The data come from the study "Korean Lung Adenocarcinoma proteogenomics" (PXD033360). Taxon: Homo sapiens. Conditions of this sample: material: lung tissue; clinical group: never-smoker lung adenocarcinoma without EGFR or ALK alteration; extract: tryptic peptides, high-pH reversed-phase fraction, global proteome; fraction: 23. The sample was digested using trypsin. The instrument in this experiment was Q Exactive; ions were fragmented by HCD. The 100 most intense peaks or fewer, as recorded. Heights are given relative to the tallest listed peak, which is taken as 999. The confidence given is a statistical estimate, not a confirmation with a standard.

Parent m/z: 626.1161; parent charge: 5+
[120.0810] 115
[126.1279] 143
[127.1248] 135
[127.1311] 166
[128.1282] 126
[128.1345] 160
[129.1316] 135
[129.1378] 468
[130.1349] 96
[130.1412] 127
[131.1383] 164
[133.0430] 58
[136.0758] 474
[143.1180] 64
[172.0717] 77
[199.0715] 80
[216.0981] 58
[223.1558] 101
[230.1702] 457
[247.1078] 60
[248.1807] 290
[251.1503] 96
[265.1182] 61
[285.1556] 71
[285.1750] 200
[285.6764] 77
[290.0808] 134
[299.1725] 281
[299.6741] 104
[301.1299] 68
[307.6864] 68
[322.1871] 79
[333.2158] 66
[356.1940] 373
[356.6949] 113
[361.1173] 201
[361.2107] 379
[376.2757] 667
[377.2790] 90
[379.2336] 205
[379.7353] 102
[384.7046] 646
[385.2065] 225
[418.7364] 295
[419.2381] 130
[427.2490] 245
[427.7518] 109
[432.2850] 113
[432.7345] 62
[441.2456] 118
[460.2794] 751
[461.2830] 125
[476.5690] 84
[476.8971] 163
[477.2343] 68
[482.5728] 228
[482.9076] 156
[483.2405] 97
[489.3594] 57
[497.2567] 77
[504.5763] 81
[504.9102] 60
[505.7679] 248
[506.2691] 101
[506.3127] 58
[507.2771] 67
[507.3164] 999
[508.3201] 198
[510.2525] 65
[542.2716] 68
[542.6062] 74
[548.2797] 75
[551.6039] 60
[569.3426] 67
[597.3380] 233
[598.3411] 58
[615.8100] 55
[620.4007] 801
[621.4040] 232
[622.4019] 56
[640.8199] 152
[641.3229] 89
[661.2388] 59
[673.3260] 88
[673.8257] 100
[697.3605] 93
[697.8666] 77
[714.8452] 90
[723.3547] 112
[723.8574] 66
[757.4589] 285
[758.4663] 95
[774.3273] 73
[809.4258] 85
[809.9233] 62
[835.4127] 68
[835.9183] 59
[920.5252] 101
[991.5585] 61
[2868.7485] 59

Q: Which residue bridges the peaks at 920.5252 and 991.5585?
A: The step is 71.0333; alanine (A) has residue mass 71.0371 and matches it.

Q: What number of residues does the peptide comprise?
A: The peptide has 22 residues.

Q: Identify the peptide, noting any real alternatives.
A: [TMT6plex]-MVHNGIEYGDM[Oxidation]QLIC[Carbamidomethyl]EAYHLMK[TMT6plex] (0.90)

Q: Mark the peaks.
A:
376.2757,y1
507.3164,y2
620.4007,y3
757.4589,y4
379.2336,y4²⁺
920.5252,y5
991.5585,y6
640.8199,y8²⁺
697.3605,y9²⁺
361.2107,b1
460.2794,b2
597.3380,b3
299.1725,b3²⁺
356.1940,b4²⁺
384.7046,b5²⁺
441.2456,b6²⁺
505.7679,b7²⁺
615.8100,b9²⁺
673.3260,b10²⁺
809.4258,y11-NH3²⁺
432.7345,b6-NH3²⁺
497.2567,b7-NH3²⁺
333.2158,a1
432.2850,a2
569.3426,a3
172.0717,internal NG
223.1558,internal HL-CO
251.1503,internal HL
285.1556,internal NGI
290.0808,internal C[Carbamidomethyl]E
301.1299,internal YH
361.1173,internal C[Carbamidomethyl]EA
133.0430,imm(C(cam))
136.0758,imm(Y)
230.1702,intact tag
126.1279,tag reporter
127.1248,tag reporter
127.1311,tag reporter
128.1282,tag reporter
128.1345,tag reporter
129.1316,tag reporter
129.1378,tag reporter
130.1349,tag reporter
130.1412,tag reporter
131.1383,tag reporter
299.6741,b3²⁺ isotope
356.6949,b4²⁺ isotope
377.2790,y1 isotope
379.7353,y4²⁺ isotope
385.2065,b5²⁺ isotope
461.2830,b2 isotope
506.2691,b7²⁺ isotope
508.3201,y2 isotope
598.3411,b3 isotope
621.4040,y3 isotope
622.4019,y3 2nd isotope
641.3229,y8²⁺ isotope
673.8257,b10²⁺ isotope
697.8666,y9²⁺ isotope
758.4663,y4 isotope
809.9233,y11-NH3²⁺ isotope

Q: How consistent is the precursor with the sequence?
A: By calculation the m/z is 626.1115, which means an error of +7.3 ppm.

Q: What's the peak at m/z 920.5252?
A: The annotation at m/z 920.5252 is y5, which stands for the last 5 residues (YHLMK), charge 1+.

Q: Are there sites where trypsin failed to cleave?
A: None present.